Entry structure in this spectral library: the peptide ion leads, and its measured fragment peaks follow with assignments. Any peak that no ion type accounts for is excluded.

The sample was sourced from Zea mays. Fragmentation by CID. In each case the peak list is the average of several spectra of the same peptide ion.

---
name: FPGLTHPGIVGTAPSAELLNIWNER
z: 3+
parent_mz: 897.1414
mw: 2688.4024
mz_values: [418.198, 580.308, 589.312, 604.275, 611.334, 615.826, 624.831, 653.332, 716.875, 717.358, 721.366, 743.381, 752.391, 756.883, 816.911, 831.399, 873.452, 885.456, 891.124, 891.455, 929.993, 944.481, 987.012, 1043.553, 1057.564, 1177.620, 1186.606, 1248.659, 1441.730]
intensity_values: [202, 177, 163, 774, 120, 321, 847, 133, 150, 528, 980, 142, 204, 160, 497, 999, 581, 122, 182, 408, 399, 626, 192, 260, 210, 100, 151, 308, 151]
ion: ["y3", "b12-H2O^2", "b12^2", "y4", "internal PSAELL", "b13-H2O^2", "b13^2", "b6", "b15^2", "y5", "y12^2", "b16-H2O^2", "b16^2", "y13^2", "b17^2", "y6", "b18^2", "y16^2", "parent-H2O^3", "parent-NH3^3", "b19^2", "y7", "b20^2", "b21^2", "y8", "b12", "y9", "b13", "y12"]
Confidence in the match: 99%

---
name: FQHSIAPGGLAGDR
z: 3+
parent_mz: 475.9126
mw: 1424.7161
mz_values: [347.162, 371.691, 409.211, 413.186, 418.197, 448.216, 482.206, 500.217, 531.280, 585.303, 588.301, 595.289, 613.300, 628.300, 645.321, 656.341, 666.325, 684.336, 742.373, 813.404, 877.423, 895.430, 1008.506]
intensity_values: [196, 278, 81, 164, 620, 44, 96, 235, 148, 75, 401, 201, 248, 44, 999, 79, 78, 649, 579, 54, 34, 240, 40]
ion: ["y3", "y8^2", "internal HSIA", "b3", "y4", "b9^2", "b4-H2O", "b4", "y5", "a5", "y6", "b5-H2O", "b5", "y7-NH3", "y7", "a6", "b6-H2O", "b6", "y8", "y9", "b9-H2O", "b9", "b10"]
Confidence in the match: 99%